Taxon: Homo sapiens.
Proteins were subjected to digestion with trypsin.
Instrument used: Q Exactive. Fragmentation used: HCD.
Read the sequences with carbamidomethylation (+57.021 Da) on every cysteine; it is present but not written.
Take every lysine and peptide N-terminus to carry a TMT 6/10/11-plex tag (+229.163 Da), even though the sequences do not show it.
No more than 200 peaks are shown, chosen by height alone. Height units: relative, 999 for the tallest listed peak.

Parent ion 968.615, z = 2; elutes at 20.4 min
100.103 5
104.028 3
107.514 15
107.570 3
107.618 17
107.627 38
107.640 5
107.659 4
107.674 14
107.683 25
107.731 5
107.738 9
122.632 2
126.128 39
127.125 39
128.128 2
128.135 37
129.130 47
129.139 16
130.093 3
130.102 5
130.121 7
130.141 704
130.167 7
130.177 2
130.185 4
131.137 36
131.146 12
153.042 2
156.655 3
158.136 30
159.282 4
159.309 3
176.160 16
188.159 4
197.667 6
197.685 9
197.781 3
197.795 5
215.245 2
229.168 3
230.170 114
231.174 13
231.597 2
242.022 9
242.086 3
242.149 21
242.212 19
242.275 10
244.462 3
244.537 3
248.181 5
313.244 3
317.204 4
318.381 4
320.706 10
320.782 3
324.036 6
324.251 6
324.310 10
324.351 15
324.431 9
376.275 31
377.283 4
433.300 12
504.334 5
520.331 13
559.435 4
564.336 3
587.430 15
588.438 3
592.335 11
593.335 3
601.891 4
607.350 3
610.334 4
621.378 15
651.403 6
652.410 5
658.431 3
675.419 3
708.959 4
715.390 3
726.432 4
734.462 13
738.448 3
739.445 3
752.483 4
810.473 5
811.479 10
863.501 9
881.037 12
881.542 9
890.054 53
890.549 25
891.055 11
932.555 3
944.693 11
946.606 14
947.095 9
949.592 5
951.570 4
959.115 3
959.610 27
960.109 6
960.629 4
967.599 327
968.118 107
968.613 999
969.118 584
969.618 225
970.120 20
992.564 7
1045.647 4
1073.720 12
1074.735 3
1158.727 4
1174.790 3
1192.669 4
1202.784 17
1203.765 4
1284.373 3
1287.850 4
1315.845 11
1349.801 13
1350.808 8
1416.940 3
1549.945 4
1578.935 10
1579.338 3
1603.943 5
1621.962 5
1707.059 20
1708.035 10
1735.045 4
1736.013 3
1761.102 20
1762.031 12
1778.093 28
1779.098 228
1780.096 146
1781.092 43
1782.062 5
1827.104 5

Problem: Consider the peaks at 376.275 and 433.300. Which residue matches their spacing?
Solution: The step is 57.025; glycine (G) has residue mass 57.021 and matches it.

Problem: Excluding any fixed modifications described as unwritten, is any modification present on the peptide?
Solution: No, none to report.

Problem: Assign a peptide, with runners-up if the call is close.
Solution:
1) KKEEITSGK (0.99)

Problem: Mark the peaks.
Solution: 126.13 is reporter, 127.13 is reporter, 128.13 is reporter, 128.14 is reporter, 129.13 is reporter, 129.14 is reporter, 130.14 is reporter, 131.14 is reporter, 131.15 is reporter, 230.17 is intact tag, 231.17 is intact tag M+1, 376.28 is y1+, 433.30 is y2+, 520.33 is y3+, 559.44 is a1+, 587.43 is b1+, 588.44 is b1+ M+1, 601.89 is b4++, 621.38 is y4+, 658.43 is b5++, 675.42 is y8++, 708.96 is b6++, 734.46 is y5+, 752.48 is b7++, 863.50 is y6+, 944.69 is b2+, 959.61 is precursor-H2O++, 960.11 is precursor-H2O++ M+1, 968.61 is precursor++, 969.12 is precursor++ M+1, 969.62 is precursor++ M+2, 970.12 is precursor++ M+3, 992.56 is y7+, 1073.72 is b3+, 1202.78 is b4+, 1315.85 is b5+, 1349.80 is y8+, 1350.81 is y8+ M+1